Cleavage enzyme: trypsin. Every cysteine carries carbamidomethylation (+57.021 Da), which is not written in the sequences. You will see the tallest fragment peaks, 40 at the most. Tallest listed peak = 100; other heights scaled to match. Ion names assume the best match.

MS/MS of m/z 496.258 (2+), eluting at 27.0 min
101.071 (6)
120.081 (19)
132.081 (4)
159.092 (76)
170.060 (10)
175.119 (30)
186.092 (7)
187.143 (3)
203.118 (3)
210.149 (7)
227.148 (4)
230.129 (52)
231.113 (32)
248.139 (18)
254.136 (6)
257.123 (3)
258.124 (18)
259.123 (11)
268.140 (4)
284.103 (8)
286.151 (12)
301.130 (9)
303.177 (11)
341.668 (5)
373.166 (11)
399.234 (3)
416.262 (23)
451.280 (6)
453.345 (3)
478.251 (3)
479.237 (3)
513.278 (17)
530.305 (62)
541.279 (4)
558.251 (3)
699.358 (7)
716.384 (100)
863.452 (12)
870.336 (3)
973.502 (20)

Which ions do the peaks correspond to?
y1 +R at 175.119, y2 +Q at 303.177, y3 +L at 416.262, y4 +N at 530.305, y5 +W at 716.384, y6 +F at 863.452, y2-NH3 at 286.151, y3-NH3 at 399.234, y4-NH3 at 513.278, y5-NH3 at 699.358, b2-H2O at 258.124, b4-H2O at 558.251, a1 at 101.071, a2 at 248.139, WN internal at 301.130, imm F at 120.081, imm W at 159.092

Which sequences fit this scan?
QFWNLQR
Certainty: 0.99

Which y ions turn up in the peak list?
y1, y2, y3, y4, y5 and y6.

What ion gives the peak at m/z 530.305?
What appears at m/z 530.305 is y4, namely the last 4 residues (NLQR), charge 1+.

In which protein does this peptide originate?
Cellulose binding domain containing protein (ACA1_160160, L8HBQ6), residues 228 to 234; the same sequence is also encoded elsewhere (other genes: 2).